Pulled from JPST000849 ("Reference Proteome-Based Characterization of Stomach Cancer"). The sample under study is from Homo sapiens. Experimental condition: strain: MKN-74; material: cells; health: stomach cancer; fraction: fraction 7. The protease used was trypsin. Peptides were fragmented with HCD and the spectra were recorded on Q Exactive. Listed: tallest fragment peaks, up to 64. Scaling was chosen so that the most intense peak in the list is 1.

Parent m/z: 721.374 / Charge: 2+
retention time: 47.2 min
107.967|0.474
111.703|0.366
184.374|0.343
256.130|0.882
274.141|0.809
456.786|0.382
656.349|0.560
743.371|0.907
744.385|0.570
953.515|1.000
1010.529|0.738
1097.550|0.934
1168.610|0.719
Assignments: 656.349 y5+ | 743.371 y6+ | 953.515 y8+ | 1010.529 y9+ | 1097.550 y10+ | 1168.610 y11+ | 274.141 b3+ | 256.130 b3-H2O+
Best candidate: SSVASGPISPTNYR[+6.0201]
Est. probability: 0.90
Mods: a heavy SILAC label on R14
Matched intensity: 75%
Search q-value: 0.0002
Source protein: 3'-5' exoribonuclease HELZ2 (HELZ2, Q9BYK8)
Residues: 577-590
Taxon: Homo sapiens
Residues whose order the peaks leave open: S1-V3, P7-I8, P10-R14